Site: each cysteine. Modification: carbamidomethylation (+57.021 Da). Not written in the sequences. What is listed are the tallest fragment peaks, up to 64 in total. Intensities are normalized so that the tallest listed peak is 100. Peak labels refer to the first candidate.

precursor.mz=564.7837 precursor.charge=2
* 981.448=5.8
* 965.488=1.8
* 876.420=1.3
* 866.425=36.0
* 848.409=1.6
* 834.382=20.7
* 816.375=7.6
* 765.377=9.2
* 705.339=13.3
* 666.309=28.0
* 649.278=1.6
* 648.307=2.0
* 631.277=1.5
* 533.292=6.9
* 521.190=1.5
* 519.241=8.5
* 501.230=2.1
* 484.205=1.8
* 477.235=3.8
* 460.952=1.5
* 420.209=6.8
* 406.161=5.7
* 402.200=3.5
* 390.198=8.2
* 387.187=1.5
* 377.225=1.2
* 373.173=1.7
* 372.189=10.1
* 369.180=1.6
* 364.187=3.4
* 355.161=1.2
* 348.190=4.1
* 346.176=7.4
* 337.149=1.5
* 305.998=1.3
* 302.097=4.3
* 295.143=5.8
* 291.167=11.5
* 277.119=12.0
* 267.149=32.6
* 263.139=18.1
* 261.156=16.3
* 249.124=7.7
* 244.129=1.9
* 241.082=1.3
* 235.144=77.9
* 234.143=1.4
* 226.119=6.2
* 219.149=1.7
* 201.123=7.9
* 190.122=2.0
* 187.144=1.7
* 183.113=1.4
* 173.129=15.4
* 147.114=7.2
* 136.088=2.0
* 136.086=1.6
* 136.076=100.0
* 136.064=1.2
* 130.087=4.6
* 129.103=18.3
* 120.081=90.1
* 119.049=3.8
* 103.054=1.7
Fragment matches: 147.114 (y1 +K) | 261.156 (y2 +N) | 390.198 (y3 +E) | 519.241 (y4 +E) | 666.309 (y5 +F) | 765.377 (y6 +V) | 866.425 (y7 +T) | 965.488 (y8 +V) | 263.139 (b2 +YV) | 364.187 (b3 +T) | 129.103 (y1-H2O) | 130.087 (y1-NH3) | 244.129 (y2-NH3) | 372.189 (y3-H2O) | 373.173 (y3-NH3) | 501.230 (y4-H2O) | 649.278 (y5-NH3) | 848.409 (y7-H2O) | 346.176 (b3-H2O) | 235.144 (a2) | 173.129 (internal VT-CO) | 183.113 (internal VT-H2O) | 201.123 (internal VT) | 249.124 (internal FE-CO) | 277.119 (internal FE) | 348.190 (internal TVF) | 406.161 (internal FEE) | 477.235 (internal TVFE) | 120.081 (immonium F) | 136.076 (immonium Y)
Top candidate: YVTVFEENK
Chance of being right: 0.99
Mods: none | Theoretical neutral mass: 1127.5499 Da | Share of listed intensity explained: 76% | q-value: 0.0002 | Source protein: 1-deoxy-D-xylulose 5-phosphate reductoisomerase (dxr, Q185R8) | Taxon: Clostridioides difficile | Neutral mass: 1127.553 Da
Apparently also in the isolation window: FFEGDIEGSK/2 at m/z 564.76, with 234.143 (y2) | 291.167 (y3) | 295.143 (b2) | 420.209 (y4) | 533.292 (y5) | 705.339 (y7) | 834.382 (y8) | 981.448 (y9)

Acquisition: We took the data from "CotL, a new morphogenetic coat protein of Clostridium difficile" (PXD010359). The sample under study is from Clostridioides difficile 630. Experimental condition: strain: 630; material: spores; extract: total spore proteins, urea 8 M. The digesting enzyme was trypsin. Which instrument and fragmentation? Q Exactive HF and HCD.